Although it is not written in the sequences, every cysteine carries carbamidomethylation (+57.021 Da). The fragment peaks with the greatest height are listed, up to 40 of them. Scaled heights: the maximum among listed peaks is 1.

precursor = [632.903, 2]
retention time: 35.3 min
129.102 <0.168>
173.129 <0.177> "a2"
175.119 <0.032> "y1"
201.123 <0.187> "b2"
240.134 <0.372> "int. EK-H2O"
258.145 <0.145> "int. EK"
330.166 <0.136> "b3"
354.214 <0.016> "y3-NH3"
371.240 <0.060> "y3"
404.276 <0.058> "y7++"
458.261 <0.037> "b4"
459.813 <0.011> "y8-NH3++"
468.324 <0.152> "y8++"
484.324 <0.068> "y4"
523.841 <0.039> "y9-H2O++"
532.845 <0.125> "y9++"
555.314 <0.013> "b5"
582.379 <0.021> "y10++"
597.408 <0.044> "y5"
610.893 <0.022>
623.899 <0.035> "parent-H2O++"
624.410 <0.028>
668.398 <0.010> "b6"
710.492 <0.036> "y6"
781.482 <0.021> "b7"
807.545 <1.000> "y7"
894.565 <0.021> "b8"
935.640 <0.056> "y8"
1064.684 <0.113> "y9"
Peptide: TVEKPLILPVR (confidence 0.99)
Mods: none; Formula: C59H105N15O15; Calculated monoisotopic mass: 1263.7915 Da; Bonds covered: 9 of 10; Observed mass: 1263.791 Da

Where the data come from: These are HCD spectra. The sample consists of synthetic peptides.